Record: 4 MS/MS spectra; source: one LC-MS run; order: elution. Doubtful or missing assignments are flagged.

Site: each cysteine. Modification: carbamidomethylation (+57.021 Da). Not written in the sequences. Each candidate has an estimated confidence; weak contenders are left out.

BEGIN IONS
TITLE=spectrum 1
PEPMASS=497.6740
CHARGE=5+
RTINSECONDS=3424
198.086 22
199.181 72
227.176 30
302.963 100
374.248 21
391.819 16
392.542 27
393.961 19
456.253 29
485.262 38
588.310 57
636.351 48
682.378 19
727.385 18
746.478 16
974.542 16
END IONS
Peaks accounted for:
y3 +AKR	374.248
y5 +FD	636.351
y10++	588.310
y10+++	392.542
b2 +LI	227.176
b9++	456.253
a2	199.181
Likeliest peptide: LIGDAAKNQVALNPQNTVFDAKR isolated at M+1
P(correct): 60%

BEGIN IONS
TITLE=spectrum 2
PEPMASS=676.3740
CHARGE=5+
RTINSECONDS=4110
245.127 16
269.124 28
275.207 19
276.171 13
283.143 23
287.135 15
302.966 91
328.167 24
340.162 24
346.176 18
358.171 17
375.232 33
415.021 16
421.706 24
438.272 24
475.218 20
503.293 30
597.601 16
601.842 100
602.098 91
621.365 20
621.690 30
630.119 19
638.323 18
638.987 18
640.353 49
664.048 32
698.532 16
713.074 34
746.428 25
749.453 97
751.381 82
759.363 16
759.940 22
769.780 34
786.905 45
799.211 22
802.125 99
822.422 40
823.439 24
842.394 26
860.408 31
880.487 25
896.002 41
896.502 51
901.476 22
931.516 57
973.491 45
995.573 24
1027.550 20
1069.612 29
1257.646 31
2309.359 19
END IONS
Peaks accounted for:
y4	503.293
y5 +H	640.353
y15++	896.002
y16++ +A	931.516
y17++ +K	995.573
y17+++	664.048
y18+++ +F	713.074
y20+++ +AV	769.780
y21+++ +P	802.125
b8	759.363
b9 +T	860.408
b10 +L	973.491
b9-H2O	842.394
b9-H2O++	421.706
y15++ 13C	896.502
Likeliest peptide: GESSGKNVTLPAVFKAPIRPDIVNFVHTNLR isolated at M+1
P(correct): 75%

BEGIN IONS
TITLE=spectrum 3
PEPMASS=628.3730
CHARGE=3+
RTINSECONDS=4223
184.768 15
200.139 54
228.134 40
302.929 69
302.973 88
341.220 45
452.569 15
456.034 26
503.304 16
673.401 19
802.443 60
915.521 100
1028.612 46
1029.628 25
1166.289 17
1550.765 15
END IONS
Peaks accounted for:
y7	802.443
y8 +L	915.521
y9 +L	1028.612
Likeliest peptide: LRQLEKSLLQALN(deam)EVK
P(correct): 30%
Not ruled out: LRQLEKSLLQ(deam)ALNEVK, probability 25%

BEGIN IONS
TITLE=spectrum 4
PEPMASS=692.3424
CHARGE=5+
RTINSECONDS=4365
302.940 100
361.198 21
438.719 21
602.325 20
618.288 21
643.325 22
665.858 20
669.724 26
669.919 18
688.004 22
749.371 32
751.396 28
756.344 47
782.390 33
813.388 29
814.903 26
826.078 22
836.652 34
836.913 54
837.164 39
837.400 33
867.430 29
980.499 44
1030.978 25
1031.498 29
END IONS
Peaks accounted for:
y2 +WR	361.198
y7++	438.719
y10++ +TEE	618.288
y12++ +FE	756.344
y17++	1030.978
y19+++ +GK	749.371
y20+++ +V	782.390
y21+++ +M	826.078
b8	867.430
b9 +I	980.499
Likeliest peptide: ISDTHLAEIMVGKAVEHIFETEEGSKNEWR isolated at M+2
P(correct): 85%
Protein match: Spindlin-3 (SPIN3, Q5JUX0)
Taxon: Homo sapiens

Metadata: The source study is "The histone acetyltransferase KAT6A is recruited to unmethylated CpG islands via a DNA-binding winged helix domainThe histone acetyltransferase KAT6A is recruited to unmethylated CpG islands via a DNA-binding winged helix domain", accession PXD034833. The sample was sourced from Homo sapiens. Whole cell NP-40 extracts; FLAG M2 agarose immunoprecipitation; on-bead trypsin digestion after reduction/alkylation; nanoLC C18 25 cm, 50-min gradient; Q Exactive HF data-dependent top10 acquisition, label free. Sample details: strain: HEK293; material: cells; extract: FLAG immunoprecipitation. Proteins were cut into peptides with trypsin. Recorded with HCD fragmentation (instrument: Q Exactive HF).